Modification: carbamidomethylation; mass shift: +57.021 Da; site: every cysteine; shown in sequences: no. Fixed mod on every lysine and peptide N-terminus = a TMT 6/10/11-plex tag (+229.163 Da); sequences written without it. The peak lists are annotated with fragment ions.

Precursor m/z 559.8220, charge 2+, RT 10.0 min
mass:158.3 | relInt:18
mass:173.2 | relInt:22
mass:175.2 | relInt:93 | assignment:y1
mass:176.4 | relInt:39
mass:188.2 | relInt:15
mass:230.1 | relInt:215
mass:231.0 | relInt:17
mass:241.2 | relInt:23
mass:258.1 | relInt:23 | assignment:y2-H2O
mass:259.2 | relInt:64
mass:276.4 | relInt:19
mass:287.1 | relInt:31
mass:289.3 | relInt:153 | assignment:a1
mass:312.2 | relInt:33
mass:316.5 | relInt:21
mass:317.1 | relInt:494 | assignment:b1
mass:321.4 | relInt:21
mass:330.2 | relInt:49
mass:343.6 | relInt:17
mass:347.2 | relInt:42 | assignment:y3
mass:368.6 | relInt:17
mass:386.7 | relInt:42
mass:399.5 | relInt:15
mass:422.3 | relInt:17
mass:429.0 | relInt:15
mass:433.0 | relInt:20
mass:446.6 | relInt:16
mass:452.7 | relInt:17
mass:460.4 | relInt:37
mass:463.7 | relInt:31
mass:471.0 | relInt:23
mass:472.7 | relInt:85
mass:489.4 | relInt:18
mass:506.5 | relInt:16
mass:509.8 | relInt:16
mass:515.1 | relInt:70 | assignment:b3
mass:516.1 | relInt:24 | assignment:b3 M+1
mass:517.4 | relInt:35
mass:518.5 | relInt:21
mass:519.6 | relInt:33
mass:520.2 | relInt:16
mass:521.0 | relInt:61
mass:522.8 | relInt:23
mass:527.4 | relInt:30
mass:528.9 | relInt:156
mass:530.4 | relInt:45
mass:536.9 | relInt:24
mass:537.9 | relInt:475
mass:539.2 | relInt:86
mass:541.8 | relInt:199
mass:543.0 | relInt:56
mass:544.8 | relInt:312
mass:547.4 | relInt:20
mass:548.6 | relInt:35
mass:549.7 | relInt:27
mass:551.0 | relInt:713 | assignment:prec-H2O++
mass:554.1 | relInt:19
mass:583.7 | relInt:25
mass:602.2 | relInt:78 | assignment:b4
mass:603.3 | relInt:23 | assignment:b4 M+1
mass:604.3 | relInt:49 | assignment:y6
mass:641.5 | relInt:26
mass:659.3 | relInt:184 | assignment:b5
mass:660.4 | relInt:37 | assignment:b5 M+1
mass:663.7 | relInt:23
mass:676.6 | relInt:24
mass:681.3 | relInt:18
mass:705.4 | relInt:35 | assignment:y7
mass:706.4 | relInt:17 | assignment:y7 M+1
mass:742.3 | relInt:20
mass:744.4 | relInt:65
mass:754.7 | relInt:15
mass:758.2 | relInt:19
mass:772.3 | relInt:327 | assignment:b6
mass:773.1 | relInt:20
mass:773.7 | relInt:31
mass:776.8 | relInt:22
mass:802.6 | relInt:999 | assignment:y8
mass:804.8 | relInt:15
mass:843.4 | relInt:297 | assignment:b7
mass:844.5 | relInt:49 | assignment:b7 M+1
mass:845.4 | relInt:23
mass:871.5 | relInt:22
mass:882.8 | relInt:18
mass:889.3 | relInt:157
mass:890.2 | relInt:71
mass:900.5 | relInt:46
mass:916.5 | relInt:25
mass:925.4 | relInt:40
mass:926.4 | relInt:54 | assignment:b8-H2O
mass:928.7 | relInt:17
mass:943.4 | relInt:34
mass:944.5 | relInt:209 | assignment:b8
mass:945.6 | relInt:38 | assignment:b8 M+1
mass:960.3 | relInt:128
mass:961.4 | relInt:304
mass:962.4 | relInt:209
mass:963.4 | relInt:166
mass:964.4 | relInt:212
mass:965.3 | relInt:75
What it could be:
- SPTSGLATR - confident
Calculated monoisotopic mass: 1117.6294 Da
Intensity explained: 47%
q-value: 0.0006
Source protein: Stxbp5l protein (Stxbp5l, B7ZN50)
Location: 721-729
Organism: Mus musculus
Measured neutral mass: 1117.629 Da

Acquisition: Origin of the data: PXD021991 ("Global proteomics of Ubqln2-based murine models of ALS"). Species in the dataset: Homo sapiens and Mus musculus. The study asks how loss or mutation of the proteasome shuttle UBQLN2, linked to familial ALS/FTD, changes the proteome of mouse neural tissue. This dataset is one TMT10-plex of hippocampus from Ubqln2 knockout and wild-type littermate male mice. It was split into 12 high-pH reversed-phase fractions, each analysed by SPS-MS3. The sample: material: hippocampus; tmt channels: Ubqln2 knockout and wild type littermates mixed; method: TMT10-plex SPS-MS3, Orbitrap Fusion; fraction: 2. The digest was prepared with trypsin. Peptides were fragmented with CID. Low-resolution MS/MS; allow 0.5 m/z on fragment masses.